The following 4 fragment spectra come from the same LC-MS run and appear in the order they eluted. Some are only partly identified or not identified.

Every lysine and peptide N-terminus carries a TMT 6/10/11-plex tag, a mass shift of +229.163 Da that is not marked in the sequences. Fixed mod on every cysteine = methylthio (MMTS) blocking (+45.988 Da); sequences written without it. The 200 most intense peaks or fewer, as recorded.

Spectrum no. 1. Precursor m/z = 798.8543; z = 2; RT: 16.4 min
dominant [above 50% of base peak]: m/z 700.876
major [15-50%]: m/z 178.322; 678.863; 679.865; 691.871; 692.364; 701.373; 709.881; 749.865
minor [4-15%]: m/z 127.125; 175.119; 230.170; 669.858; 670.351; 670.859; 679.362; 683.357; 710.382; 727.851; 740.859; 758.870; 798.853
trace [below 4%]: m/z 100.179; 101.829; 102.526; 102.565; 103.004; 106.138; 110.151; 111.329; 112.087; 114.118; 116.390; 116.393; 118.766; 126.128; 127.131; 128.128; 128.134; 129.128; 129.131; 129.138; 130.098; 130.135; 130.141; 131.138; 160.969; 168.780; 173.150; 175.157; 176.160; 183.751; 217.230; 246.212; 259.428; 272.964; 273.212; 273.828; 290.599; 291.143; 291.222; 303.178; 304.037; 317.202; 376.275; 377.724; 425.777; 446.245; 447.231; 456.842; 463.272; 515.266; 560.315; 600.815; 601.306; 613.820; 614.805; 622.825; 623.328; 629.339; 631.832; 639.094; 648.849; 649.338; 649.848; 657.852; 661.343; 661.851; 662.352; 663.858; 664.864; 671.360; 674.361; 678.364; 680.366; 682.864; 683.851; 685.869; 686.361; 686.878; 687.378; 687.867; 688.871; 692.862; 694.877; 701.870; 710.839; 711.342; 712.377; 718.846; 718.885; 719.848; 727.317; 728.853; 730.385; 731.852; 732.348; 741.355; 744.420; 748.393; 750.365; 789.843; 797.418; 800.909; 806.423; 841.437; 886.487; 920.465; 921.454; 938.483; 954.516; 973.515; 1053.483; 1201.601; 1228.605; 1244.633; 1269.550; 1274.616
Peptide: SES(+79.97)RTS(+79.97)LGSQR 0.80 or SES(+79.97)RT(+79.97)SLGSQR 0.10
From protein: Junctophilin-2 (Jph2, Q9ET78)
Peak identities (first sequence):
- R-NH3 immonium, 112.087
- reporter, 126.128
- reporter, 127.125
- reporter, 127.131
- reporter, 128.128
- reporter, 128.134
- reporter, 129.128
- reporter, 129.131
- reporter, 129.138
- reporter, 130.135
- reporter, 130.141
- reporter, 131.138
- y1, 175.119
- tag ion, 230.170
- y2, 303.178
- b1, 317.202
- b2, 446.245
- y4, 447.231
- b3-H3PO4, 515.266
- y5, 560.315
- y6-H3PO4, 629.339
- y6, 727.317
- y7-H3PO4, 730.385
- precursor-H3PO4++, 749.865
- precursor-H3PO4++ M+1, 750.365
- precursor-H2O++, 789.843
- precursor++, 798.853
- y8-H3PO4, 886.487
- y9-H3PO4, 1053.483

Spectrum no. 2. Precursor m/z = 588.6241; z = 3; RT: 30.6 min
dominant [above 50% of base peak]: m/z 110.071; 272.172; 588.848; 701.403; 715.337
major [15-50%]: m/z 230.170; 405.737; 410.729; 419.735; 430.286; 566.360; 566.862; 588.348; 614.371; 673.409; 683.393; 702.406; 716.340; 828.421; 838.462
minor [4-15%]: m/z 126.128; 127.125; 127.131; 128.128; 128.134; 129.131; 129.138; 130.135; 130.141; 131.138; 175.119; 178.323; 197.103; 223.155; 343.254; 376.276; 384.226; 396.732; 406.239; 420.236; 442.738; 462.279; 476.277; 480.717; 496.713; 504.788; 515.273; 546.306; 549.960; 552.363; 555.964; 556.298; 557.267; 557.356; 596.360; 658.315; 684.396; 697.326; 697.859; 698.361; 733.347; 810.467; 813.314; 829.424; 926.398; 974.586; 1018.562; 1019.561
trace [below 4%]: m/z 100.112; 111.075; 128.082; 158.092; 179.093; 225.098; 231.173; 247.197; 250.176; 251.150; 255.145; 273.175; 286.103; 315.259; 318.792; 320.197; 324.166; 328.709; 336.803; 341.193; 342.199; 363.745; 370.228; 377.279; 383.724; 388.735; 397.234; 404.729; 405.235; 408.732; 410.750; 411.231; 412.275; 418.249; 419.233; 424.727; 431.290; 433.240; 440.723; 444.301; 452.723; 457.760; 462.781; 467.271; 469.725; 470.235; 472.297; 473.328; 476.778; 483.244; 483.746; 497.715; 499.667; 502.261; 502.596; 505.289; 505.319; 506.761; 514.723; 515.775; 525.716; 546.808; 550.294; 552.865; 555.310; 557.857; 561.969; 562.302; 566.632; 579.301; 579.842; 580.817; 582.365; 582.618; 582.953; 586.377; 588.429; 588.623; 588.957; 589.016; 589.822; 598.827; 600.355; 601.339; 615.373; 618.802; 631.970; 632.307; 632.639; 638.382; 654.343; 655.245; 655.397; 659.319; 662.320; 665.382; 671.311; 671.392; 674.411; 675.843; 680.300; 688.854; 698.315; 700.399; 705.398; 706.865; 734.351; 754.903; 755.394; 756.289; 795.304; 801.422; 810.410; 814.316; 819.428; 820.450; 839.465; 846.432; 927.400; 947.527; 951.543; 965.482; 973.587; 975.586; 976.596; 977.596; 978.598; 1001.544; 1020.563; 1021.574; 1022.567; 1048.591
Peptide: LSPSSHIGTSES(+79.97)PR 0.98
Modified residues: phosphorylation on S12 | From protein: Proline rich 33 (Prr33, A0A571BD03)
Peak identities:
- H immonium, 110.071
- H immonium M+1, 111.075
- reporter, 126.128
- reporter, 127.125
- reporter, 127.131
- reporter, 128.128
- reporter, 128.134
- reporter, 129.131
- reporter, 129.138
- reporter, 130.135
- reporter, 130.141
- reporter, 131.138
- y1-NH3, 158.092
- y1, 175.119
- int. SH-CO, 197.103
- int. HI-CO, 223.155
- int. SH, 225.098
- tag ion, 230.170
- tag ion M+1, 231.173
- int. HI, 251.150
- y2-NH3, 255.145
- y2, 272.172
- y2 M+1, 273.175
- a1, 315.259
- y3-H3PO4, 341.193
- b1, 343.254
- b6-H2O++, 410.729
- b6-H2O++ M+1, 411.231
- b2-H2O, 412.275
- b6++, 419.735
- b6++ M+1, 420.236
- b2, 430.286
- b2 M+1, 431.290
- b7-H2O++, 467.271
- y4-H3PO4, 470.235
- b7++, 476.277
- b7++ M+1, 476.778
- y9-H3PO4++, 483.244
- y9-H3PO4++ M+1, 483.746
- b8++, 504.788
- b8++ M+1, 505.289
- b9-H2O++, 546.306
- b9-H2O++ M+1, 546.808
- b9++, 555.310
- precursor-H3PO4+++, 555.964
- precursor-H3PO4+++ M+1, 556.298
- y5-H3PO4, 557.267
- precursor-H2O+++, 582.618
- precursor-H2O+++ M+1, 582.953
- a4, 586.377
- precursor+++, 588.623
- precursor+++ M+1, 588.957
- b4-H2O, 596.360
- b10++, 598.827
- b4, 614.371
- b4 M+1, 615.373
- y12-H3PO4++, 618.802
- b11-H2O++, 654.343
- y5, 655.245
- y6-H3PO4, 658.315
- y6-H3PO4 M+1, 659.319
- y13-H3PO4++, 662.320
- a5, 673.409
- a5 M+1, 674.411
- b5-H2O, 683.393
- b5-H2O M+1, 684.396
- b12-H3PO4++, 697.859
- b12-H3PO4++ M+1, 698.361
- b5, 701.403
- b5 M+1, 702.406
- y7-H3PO4, 715.337
- y7-H3PO4 M+1, 716.340
- y6, 756.289
- y7-H2O, 795.304
- a6, 810.467
- y7, 813.314
- y7 M+1, 814.316
- b6-H2O, 820.450
- y8-H3PO4, 828.421
- y8-H3PO4 M+1, 829.424
- b6, 838.462
- b6 M+1, 839.465
- y8, 926.398
- y8 M+1, 927.400
- b7, 951.543
- y9-H3PO4, 965.482

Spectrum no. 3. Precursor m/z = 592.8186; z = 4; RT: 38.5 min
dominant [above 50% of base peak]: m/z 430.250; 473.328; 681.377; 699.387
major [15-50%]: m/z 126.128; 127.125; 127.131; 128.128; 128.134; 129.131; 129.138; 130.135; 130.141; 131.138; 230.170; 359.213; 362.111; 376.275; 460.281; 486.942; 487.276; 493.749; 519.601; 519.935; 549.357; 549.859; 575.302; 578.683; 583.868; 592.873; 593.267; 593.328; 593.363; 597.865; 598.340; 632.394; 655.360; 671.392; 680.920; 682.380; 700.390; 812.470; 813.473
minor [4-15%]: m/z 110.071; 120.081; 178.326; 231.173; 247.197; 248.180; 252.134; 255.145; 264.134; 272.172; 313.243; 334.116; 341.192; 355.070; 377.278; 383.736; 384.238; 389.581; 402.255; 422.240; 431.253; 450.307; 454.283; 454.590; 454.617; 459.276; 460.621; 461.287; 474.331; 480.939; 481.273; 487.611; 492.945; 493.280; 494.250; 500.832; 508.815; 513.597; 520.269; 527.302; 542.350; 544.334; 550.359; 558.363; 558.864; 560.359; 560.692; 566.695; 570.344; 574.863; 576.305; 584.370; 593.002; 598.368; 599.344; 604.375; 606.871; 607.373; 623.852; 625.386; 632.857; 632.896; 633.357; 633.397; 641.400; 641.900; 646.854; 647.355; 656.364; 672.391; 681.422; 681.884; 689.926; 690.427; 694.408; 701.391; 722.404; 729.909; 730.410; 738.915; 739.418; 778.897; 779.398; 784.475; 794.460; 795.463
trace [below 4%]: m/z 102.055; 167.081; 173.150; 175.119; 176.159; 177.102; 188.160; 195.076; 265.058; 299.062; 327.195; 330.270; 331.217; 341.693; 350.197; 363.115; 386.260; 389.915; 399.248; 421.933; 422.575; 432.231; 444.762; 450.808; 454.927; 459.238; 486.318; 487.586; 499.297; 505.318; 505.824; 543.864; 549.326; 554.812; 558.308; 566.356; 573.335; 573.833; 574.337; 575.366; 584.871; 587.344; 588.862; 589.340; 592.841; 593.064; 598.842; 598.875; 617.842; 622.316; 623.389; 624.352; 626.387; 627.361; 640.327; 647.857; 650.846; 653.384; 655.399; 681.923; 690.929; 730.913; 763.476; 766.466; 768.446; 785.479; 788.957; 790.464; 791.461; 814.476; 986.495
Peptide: EAPATLPPS(+79.97)PTKS(+79.97)PK 0.98
Modified residues: phosphorylation on S9 and phosphorylation on S13 | From protein: Nascent polypeptide-associated complex subunit alpha, muscle-specific form (Naca, P70670)
Peak identities:
- E immonium, 102.055
- reporter, 126.128
- reporter, 127.125
- reporter, 127.131
- reporter, 128.128
- reporter, 128.134
- reporter, 129.131
- reporter, 129.138
- reporter, 130.135
- reporter, 130.141
- reporter, 131.138
- tag ion, 230.170
- tag ion M+1, 231.173
- int. PS(+79.97), 265.058
- a1, 331.217
- b1, 359.213
- int. PPS(+79.97), 362.111
- int. PPS(+79.97) M+1, 363.115
- y1, 376.275
- y1 M+1, 377.278
- a2, 402.255
- b2, 430.250
- b2 M+1, 431.253
- y4-H3PO4++, 450.307
- y4-H3PO4++ M+1, 450.808
- y2, 473.328
- y2 M+1, 474.331
- y4++, 499.297
- y5-H3PO4++, 500.832
- y9+++, 519.601
- y9+++ M+1, 519.935
- y9+++ M+2, 520.269
- b3, 527.302
- y3-H3PO4, 542.350
- y6-H3PO4++, 549.357
- y6-H3PO4++ M+1, 549.859
- y6-H3PO4++ M+2, 550.359
- a4, 570.344
- y6-H2O++, 589.340
- b4, 598.340
- y3-H2O, 622.316
- y7-H3PO4++, 632.857
- y7-H3PO4++ M+1, 633.357
- y3, 640.327
- a5, 671.392
- a5 M+1, 672.391
- b5-H2O, 681.377
- b5, 699.387
- b5 M+1, 700.390
- b5 M+2, 701.391
- y9-H3PO4++, 729.909
- y9-H3PO4++ M+1, 730.410
- y9-H3PO4++ M+2, 730.913
- y9++, 778.897
- y9++ M+1, 779.398
- a6, 784.475
- a6 M+1, 785.479
- b6-H2O, 794.460
- b6-H2O M+1, 795.463
- b6, 812.470
- b6 M+1, 813.473
- b6 M+2, 814.476

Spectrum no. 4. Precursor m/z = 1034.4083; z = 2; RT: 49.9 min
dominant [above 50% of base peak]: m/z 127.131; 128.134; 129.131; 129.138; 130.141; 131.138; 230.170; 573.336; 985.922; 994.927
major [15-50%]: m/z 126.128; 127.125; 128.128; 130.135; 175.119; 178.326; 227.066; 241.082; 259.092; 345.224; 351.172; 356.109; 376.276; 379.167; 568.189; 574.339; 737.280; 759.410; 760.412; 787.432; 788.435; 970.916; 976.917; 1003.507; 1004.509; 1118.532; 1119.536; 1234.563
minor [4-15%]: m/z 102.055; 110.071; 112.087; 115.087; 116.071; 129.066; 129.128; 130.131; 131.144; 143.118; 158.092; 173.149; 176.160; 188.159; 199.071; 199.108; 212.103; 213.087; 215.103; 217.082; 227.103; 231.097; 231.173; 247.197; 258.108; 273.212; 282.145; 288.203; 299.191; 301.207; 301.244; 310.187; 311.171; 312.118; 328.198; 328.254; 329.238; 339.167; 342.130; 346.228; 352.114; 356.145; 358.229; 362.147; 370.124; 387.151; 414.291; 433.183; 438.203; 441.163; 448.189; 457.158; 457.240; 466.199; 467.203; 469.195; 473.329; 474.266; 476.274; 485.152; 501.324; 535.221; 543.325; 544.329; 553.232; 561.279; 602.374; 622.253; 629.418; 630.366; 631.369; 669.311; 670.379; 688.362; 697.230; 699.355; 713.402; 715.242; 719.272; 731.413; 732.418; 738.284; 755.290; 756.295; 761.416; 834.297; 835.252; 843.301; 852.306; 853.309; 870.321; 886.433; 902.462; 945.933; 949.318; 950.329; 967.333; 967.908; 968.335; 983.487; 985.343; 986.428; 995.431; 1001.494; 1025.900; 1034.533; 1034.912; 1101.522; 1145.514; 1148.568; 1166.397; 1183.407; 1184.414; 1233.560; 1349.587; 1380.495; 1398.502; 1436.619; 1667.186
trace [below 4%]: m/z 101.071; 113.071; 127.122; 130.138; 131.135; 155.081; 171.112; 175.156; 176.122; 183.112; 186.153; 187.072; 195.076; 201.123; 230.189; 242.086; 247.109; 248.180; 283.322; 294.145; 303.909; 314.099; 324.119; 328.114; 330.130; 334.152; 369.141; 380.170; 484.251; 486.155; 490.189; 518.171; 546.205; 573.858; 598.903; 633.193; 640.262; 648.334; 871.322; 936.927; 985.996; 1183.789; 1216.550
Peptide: CSS(+79.97)SDDDTDVDVEGLR 0.55 or CSSS(+79.97)DDDTDVDVEGLR 0.45
From protein: Pre-B-cell leukemia transcription factor-interacting protein 1 (Pbxip1, Q3TVI8)
Peak identities (first sequence):
- E immonium, 102.055
- R-NH3 immonium, 112.087
- reporter, 126.128
- reporter, 127.122
- reporter, 127.125
- reporter, 127.131
- reporter, 128.128
- reporter, 128.134
- reporter, 129.128
- reporter, 129.131
- reporter, 129.138
- reporter, 130.131
- reporter, 130.135
- reporter, 130.138
- reporter, 130.141
- reporter, 131.135
- reporter, 131.138
- reporter, 131.144
- y1-NH3, 158.092
- y1, 175.119
- y1 M+1, 176.122
- tag ion, 230.170
- tag ion M+1, 231.173
- y2, 288.203
- y3-NH3, 328.198
- int. DVD, 330.130
- y3, 345.224
- y3 M+1, 346.228
- a1, 351.172
- b1, 379.167
- b1 M+1, 380.170
- a2, 438.203
- b2-H2O, 448.189
- y4-NH3, 457.240
- b2, 466.199
- b2 M+1, 467.203
- y4, 474.266
- b3-H3PO4, 535.221
- y5, 573.336
- y5 M+1, 574.339
- b4-H3PO4, 622.253
- b3, 633.193
- y6, 688.362
- b5-H3PO4, 737.280
- b5-H3PO4 M+1, 738.284
- y7, 787.432
- y7 M+1, 788.435
- b5, 835.252
- b6-H3PO4, 852.306
- b6-H3PO4 M+1, 853.309
- y8, 902.462
- b7-H3PO4, 967.333
- b7-H3PO4 M+1, 968.335
- y9, 1003.507
- y9 M+1, 1004.509
- precursor-NH3++, 1025.900
- y10, 1118.532
- y10 M+1, 1119.536
- b9-H3PO4, 1183.407
- b9-H3PO4 M+1, 1184.414
- y11, 1233.560

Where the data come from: The sample derives from Mus musculus. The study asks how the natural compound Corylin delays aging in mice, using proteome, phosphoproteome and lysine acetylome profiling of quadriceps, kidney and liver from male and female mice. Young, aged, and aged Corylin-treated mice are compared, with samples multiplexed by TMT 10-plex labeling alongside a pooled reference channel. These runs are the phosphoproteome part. enzyme=trypsin. Measurements were performed with Orbitrap Fusion Lumos as the instrument.